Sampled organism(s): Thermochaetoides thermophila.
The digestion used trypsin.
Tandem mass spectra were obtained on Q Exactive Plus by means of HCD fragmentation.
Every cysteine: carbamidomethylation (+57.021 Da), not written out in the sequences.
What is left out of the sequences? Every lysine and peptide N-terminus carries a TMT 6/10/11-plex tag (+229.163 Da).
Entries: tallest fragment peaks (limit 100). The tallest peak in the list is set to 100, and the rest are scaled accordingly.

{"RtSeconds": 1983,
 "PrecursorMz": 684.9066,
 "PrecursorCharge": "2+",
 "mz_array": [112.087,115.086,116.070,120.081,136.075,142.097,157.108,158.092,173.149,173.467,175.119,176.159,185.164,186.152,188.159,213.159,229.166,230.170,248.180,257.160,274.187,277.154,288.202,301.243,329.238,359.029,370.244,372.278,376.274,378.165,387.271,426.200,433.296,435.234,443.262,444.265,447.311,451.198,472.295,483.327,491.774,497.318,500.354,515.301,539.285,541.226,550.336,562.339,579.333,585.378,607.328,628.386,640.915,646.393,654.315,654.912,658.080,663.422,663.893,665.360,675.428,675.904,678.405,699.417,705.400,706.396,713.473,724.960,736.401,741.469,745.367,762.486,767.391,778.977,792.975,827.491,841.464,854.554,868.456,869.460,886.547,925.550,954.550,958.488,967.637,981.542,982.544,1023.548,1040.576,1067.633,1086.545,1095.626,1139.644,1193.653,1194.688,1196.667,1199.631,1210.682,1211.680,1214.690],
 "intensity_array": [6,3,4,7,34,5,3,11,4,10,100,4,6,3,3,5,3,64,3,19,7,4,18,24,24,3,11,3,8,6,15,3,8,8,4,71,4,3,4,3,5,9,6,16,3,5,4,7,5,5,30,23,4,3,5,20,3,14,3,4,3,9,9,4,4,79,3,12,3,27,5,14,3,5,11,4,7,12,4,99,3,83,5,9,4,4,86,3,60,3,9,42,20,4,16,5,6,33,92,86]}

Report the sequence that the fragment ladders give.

Precursor m/z 684.9066, charge 2+, neutral mass 1367.799 Da.

y ions, from the C-terminus, starting at water plus a proton (19.018):
y1 175.119: +156.101 = R
y2 274.187: +99.068 = V
y3 387.271: +113.084 = L/I
y4 500.354: +113.083 = L/I
y5 663.422: +163.068 = Y
y6 762.486: +99.064 = V
y7 925.550: +163.064 = Y
y8 1040.576: +115.026 = D
MH+ - last y ion: 328.23 = V with the terminal +229.16

b ladder from the N-terminus, baseline proton = 1.007:
b1 329.238: +328.231 = V with the terminal +229.16
b2 444.265: +115.027 = D
b3 607.328: +163.063 = Y
b4 706.396: +99.068 = V
b5 869.460: +163.064 = Y
b6 982.544: +113.084 = L/I
b7 1095.626: +113.082 = L/I
b8 1194.688: +99.062 = V
Last b ion to whole peptide (MH+, less water): 156.11 = R

Match = VDYVYLLVR, mass (calc.) = 1367.802 Da. These steps cannot tell L from I.

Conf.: confident
Labelled peaks: 175.119 y1, 274.187 y2, 387.271 y3, 500.354 y4, 663.422 y5, 762.486 y6, 925.550 y7, 1040.576 y8, 329.238 b1, 444.265 b2, 607.328 b3, 706.396 b4, 869.460 b5, 982.544 b6, 1095.626 b7, 1194.688 b8, 157.108 y1-H2O, 158.092 y1-NH3, 257.160 y2-NH3, 370.244 y3-NH3, 483.327 y4-NH3, 646.393 y5-NH3, 1023.548 y8-NH3, 301.243 a1, 579.333 a3, 678.405 a4, 841.464 a5, 954.550 a6, 1067.633 a7, 675.904 parent-H2O 2+, 185.164 int LV-CO, 213.159 int LV, 277.154 int YL, 378.165 int DYV, 426.200 int YVY, 539.285 int YVYL, 541.226 int DYVY, 112.087 R-NH3 immonium, 136.075 Y immonium, 230.170 tag ion